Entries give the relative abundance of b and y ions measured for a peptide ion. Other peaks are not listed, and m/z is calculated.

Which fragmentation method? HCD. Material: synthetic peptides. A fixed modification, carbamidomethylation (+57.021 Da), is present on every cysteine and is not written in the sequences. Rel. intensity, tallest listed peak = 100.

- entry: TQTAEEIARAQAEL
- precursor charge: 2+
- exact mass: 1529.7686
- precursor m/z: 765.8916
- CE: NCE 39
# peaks
132.102 7 <y1>
230.114 100 <b2>
331.161 19 <b3>
402.198 3 <b4>
687.378 17 <y6>
758.416 48 <y7>
871.500 34 <y8>
1000.542 46 <y9>
1071.543 2 <b10>
1129.585 41 <y10>
1199.601 4 <b11>
1200.622 43 <y11>
1301.670 74 <y12>
$$$$

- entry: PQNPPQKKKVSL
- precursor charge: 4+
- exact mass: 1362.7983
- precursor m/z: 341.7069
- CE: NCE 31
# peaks
132.102 17 <y1>
219.134 20 <y2>
226.119 100 <b2>
318.202 1 <y3>
340.162 60 <b3>
342.222 5 <y9+++>
415.777 4 <y7++>
437.214 7 <b4>
446.297 8 <y4>
459.761 1 <b8++>
464.303 41 <y8++>
512.829 19 <y9++>
574.392 9 <y5>
702.487 9 <y6>
830.546 4 <y7>
927.599 2 <y8>
$$$$

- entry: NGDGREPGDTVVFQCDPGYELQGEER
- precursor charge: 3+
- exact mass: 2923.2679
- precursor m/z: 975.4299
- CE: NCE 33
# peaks
175.119 20 <y1>
304.162 14 <y2>
490.226 13 <y4>
500.210 11 <b10++>
589.278 11 <y10++>
618.284 8 <y5>
731.368 21 <y6>
860.411 13 <y7>
898.365 19 <b9>
999.413 15 <b10>
1023.474 8 <y8>
1080.496 14 <y9>
1098.481 15 <b11>
1177.548 100 <y10>
1197.549 21 <b12>
1452.606 8 <y12>
$$$$

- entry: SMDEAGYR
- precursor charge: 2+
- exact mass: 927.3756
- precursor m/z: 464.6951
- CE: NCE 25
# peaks
175.119 2 <y1>
219.080 16 <b2>
334.107 8 <b3>
338.182 1 <y2>
355.659 1 <y6++>
395.204 12 <y3>
421.179 3 <y7++>
463.149 2 <b4>
466.241 21 <y4>
534.186 1 <b5>
595.283 20 <y5>
710.310 100 <y6>
841.351 2 <y7>
$$$$

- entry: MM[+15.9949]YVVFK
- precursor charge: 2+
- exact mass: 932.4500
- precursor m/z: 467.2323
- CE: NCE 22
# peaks
147.113 17 <y1>
279.083 48 <b2>
294.181 22 <y2>
393.250 14 <y3>
401.712 11 <y6++>
442.146 9 <b3>
492.318 12 <y4>
541.215 11 <b4>
640.283 9 <b5>
655.381 100 <y5>
787.352 4 <b6>
802.417 51 <y6>
$$$$

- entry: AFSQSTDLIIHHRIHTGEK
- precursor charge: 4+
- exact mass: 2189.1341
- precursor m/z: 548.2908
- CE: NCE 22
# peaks
147.113 2 <y1>
219.113 15 <b2>
306.145 2 <b3>
434.203 1 <b4>
485.284 3 <y12+++>
489.267 11 <y8++>
557.309 4 <y14+++>
557.797 4 <y9++>
571.283 1 <y5>
586.313 20 <b15+++>
586.320 20 <y15+++>
614.339 5 <y10++>
629.006 9 <y16+++>
658.017 100 <y17+++>
670.881 1 <y11++>
682.017 4 <b18+++>
707.040 6 <y18+++>
727.423 2 <y12++>
784.936 4 <y13++>
835.460 3 <y14++>
878.966 16 <b15++>
878.976 16 <y15++>
$$$$

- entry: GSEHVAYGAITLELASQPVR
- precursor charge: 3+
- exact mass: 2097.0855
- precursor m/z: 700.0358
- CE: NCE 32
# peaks
145.061 2 <b2>
175.119 38 <y1>
274.187 3 <y2>
371.240 64 <y3>
411.162 5 <b4>
436.698 11 <b9++>
493.241 7 <b10++>
499.299 21 <y4>
510.231 18 <b5>
543.764 30 <b11++>
581.268 16 <b6>
586.331 85 <y5>
600.306 4 <b12++>
657.368 100 <y6>
664.828 10 <b13++>
744.331 17 <b7>
770.452 70 <y7>
801.353 12 <b8>
872.390 68 <b9>
899.495 68 <y8>
985.474 29 <b10>
1012.579 19 <y9>
1086.521 17 <b11>
1113.626 12 <y10>
1199.605 6 <b12>
1328.648 11 <b13>
$$$$